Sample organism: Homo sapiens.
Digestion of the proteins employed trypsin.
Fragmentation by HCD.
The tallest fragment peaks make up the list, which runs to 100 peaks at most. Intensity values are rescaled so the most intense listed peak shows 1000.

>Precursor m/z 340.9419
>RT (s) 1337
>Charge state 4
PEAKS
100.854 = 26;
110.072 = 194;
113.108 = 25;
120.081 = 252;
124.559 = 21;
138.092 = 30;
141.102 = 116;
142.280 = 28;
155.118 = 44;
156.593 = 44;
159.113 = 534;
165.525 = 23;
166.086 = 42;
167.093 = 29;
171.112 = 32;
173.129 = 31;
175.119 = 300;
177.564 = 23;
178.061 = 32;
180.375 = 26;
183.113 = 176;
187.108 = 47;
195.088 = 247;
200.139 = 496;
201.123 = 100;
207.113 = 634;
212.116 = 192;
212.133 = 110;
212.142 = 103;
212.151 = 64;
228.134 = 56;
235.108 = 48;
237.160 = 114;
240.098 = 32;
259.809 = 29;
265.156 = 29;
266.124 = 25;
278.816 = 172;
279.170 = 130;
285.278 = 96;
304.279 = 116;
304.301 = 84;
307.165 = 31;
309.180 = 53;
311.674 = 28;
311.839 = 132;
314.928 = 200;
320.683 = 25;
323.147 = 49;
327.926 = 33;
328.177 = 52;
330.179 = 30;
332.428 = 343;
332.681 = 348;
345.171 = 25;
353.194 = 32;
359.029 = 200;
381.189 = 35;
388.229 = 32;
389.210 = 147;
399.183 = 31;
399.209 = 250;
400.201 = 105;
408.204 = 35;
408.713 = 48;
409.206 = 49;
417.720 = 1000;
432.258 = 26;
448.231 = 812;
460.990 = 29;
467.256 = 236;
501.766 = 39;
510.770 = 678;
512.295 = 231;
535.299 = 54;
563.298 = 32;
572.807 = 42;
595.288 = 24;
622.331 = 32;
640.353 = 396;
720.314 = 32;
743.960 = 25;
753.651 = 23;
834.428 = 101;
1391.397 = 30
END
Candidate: NLLSVGHQLSHR (90%); or NLLSVGHQSLHR (10%)
Chemical formula: C58H97N21O17; Theoretical neutral mass: 1359.7371 Da; Precursor error: +1.0 ppm; Matched intensity: 53%; Protein match: Zinc finger protein 284 (ZNF284, Q2VY69); Residues: 43-54; Precursor neutral mass: 1359.738 Da; Order not fixed by the main ion series: N1-L2
Assignments, assuming the first:
imm(H): 110.072
y2++: 156.593
SV-CO internal: 159.113
GH-CO internal: 167.093
LS-CO internal: 173.129
y1: 175.119
LS-H2O internal: 183.113
SV internal: 187.108
GH internal: 195.088
a2: 200.139
LS internal: 201.123
b2: 228.134
y6+++: 259.809
HQ internal: 266.124
y7+++: 278.816
y5-H2O++: 311.674
y8+++: 311.839
y5++: 320.683
GHQ internal: 323.147
SVGH internal: 381.189
y6++: 389.210
y3: 399.209
y7-H2O++: 408.713
y7-NH3++: 409.206
y7++: 417.720
y8++: 467.256
y9-H2O++: 501.766
y9++: 510.770
y4: 512.295
y5: 640.353
y7: 834.428